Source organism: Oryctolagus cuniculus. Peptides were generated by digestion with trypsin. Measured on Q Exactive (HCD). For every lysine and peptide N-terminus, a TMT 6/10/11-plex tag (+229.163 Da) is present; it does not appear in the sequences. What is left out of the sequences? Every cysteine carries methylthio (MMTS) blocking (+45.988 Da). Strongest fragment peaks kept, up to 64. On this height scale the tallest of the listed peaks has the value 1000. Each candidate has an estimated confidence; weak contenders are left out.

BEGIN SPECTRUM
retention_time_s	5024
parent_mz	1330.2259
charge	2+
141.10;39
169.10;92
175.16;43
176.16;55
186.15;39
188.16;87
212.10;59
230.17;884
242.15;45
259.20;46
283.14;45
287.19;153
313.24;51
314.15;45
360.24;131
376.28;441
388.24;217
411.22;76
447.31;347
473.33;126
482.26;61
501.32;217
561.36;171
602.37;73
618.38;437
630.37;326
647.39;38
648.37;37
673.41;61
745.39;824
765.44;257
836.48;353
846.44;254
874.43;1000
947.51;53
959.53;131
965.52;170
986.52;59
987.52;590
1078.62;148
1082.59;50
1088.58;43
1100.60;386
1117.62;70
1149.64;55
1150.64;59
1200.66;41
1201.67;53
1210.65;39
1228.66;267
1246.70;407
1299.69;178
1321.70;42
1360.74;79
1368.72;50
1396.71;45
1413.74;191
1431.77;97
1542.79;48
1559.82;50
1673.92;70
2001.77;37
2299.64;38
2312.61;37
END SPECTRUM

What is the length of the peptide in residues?
Peptide length = 21 residues.

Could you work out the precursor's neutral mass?
Neutral mass = 2 × (m/z − 1.00728) = 2658.437 Da.

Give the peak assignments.
376.28 [y1]; 447.31 [y2]; 561.36 [y3]; 618.38 [y4]; 765.44 [y5]; 836.48 [y6]; 965.52 [y7]; 1149.64 [y9]; 1246.70 [y10]; 1360.74 [y11]; 1431.77 [y12]; 287.19 [b1]; 388.24 [b2]; 501.32 [b3]; 630.37 [b4]; 745.39 [b5]; 874.43 [b6]; 987.52 [b7]; 1100.60 [b8]; 1228.66 [b9]; 1299.69 [b10]; 1413.74 [b11]; 947.51 [y7-H2O]; 1082.59 [b8-H2O]; 1210.65 [b9-H2O]; 1396.71 [b11-NH3]; 259.20 [a1]; 360.24 [a2]; 473.33 [a3]; 602.37 [a4]; 846.44 [a6]; 959.53 [a7]; 1200.66 [a9]; 1321.70 [precursor-NH3++]; 141.10 [int(PA-CO)]; 169.10 [int(PA)]; 212.10 [int(NP)]; 242.15 [int(IQ)]; 283.14 [int(ANP)]; 314.15 [int(QAN)]; 411.22 [int(PALE)]; 482.26 [int(PALEA)]; 230.17 [whole tag]; 1150.64 [y9 iso1]; 1201.67 [a9 iso1]

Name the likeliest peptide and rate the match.
GTLEDQ(+0.98)IIQANPALEAFGNAK (confidence 99%)

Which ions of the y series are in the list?
y1, y2, y3, y4, y5, y6, y7, y9, y10, y11 and y12.

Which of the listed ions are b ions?
b1, b2, b3, b4, b5, b6, b7, b8, b9, b10 and b11.

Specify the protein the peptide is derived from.
Myosin-7 (MYH7, G1TW48), residues 214 to 234.

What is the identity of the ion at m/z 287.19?
The peak at m/z 287.19 comes from b1, that is, the first residue (G), charge 1+.